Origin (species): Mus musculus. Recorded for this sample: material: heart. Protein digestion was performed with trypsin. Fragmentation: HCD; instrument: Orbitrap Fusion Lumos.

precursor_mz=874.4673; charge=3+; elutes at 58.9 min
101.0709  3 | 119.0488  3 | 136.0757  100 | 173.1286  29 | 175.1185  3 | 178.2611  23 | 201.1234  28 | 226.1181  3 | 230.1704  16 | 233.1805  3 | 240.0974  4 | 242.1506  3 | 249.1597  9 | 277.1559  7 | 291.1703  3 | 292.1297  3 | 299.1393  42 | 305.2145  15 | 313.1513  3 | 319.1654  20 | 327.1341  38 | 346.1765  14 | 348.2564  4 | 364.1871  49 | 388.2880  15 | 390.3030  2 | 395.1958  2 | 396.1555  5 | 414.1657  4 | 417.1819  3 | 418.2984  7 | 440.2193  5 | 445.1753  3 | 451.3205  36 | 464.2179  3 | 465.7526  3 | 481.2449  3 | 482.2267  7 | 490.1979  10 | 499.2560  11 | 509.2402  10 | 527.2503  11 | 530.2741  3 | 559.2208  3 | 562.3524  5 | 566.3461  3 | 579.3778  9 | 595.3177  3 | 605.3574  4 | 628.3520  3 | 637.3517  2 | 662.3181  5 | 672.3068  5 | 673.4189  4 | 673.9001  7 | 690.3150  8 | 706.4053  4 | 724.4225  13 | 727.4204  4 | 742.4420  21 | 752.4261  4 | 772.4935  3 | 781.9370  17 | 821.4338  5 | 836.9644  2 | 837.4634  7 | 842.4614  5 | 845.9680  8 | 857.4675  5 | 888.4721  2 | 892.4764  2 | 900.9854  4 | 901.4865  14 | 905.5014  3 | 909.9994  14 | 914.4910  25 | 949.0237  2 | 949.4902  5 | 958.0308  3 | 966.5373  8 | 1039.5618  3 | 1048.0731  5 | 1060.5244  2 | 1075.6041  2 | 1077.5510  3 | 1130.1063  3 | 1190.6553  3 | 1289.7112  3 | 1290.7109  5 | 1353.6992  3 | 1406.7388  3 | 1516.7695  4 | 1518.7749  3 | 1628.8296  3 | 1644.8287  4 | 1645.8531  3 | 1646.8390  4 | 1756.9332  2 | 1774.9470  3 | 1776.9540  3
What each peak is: 451.32 is y1 +K(tmtpro), 579.38 is y2 +Q, 742.44 is y3 +Y, 857.47 is y4 +D, 914.49 is y5 +G, 673.90 is y6++ +K(tmtpro), 724.42 is y7++ +T, 781.94 is y8++ +D, 845.97 is y9++ +Q, 910.00 is y10++ +Q, 966.54 is y11++ +I, 1048.07 is y12++ +Y, 201.12 is b2 +SL, 364.19 is b3 +Y, 527.25 is b4 +Y, 690.32 is b5 +Y, 562.35 is y2-NH3, 836.96 is y9-H2O++, 900.99 is y10-H2O++, 901.49 is y10-NH3++, 958.03 is y11-NH3++, 1039.56 is y12-NH3++, 346.18 is b3-H2O, 509.24 is b4-H2O, 672.31 is b5-H2O, 173.13 is a2, 499.26 is a4, 662.32 is a5, 242.15 is internal IQ, 249.16 is internal LY-CO, 277.16 is internal LY, 292.13 is internal YQ, 299.14 is internal YY-CO, 327.13 is internal YY, 440.22 is internal LYY, 490.20 is internal YYY, 605.36 is internal K(tmtpro)GD, 706.41 is internal DTK(tmtpro)G, 101.07 is imm. Q, 136.08 is imm. Y, 305.21 is whole tag
Interpretation: SLYYYIQQDTK(tmtpro)GDYQK(tmtpro) (prob. 99%)
Modifications: a TMTpro tag on K11 and a TMTpro tag on K16
Intensity explained: 70%
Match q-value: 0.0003
Protein: Annexin A2 (Anxa2, P07356)
Position in protein: 314-329
Order taken from the database: S1-L2